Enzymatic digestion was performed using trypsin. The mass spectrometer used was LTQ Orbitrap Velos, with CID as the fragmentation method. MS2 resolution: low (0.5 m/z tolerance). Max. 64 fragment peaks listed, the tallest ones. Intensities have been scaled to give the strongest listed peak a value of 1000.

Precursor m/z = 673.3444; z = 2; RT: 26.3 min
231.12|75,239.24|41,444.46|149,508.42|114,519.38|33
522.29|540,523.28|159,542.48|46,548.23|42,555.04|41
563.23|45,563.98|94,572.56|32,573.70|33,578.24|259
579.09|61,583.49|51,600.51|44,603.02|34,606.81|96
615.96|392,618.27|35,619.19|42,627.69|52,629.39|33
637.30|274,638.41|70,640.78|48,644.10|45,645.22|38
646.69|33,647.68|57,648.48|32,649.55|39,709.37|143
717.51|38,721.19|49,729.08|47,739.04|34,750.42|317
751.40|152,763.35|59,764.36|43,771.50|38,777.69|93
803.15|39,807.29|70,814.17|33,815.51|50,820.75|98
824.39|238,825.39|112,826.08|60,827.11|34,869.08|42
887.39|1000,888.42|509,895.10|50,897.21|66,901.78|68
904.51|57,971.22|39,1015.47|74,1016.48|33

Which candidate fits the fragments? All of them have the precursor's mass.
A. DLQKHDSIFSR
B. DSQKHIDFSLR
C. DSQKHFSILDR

(B)
Count of matched b and y ions: 4 for A, 12 for B and 8 for C.

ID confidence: 99%
Fragment assignments: {"444.46": "y7++", "508.42": "y8++", "522.29": "y4", "523.28": "y4 13C", "578.24": "b5-H2O", "579.09": "b5-H2O 13C", "606.81": "y10-H2O++", "615.96": "y10++", "637.30": "y5", "638.41": "y5 13C", "709.37": "b6", "750.42": "y6", "751.40": "y6 13C", "807.29": "b7-NH3", "824.39": "b7", "825.39": "b7 13C", "887.39": "y7", "888.42": "y7 13C", "1015.47": "y8", "1016.48": "y8 13C"}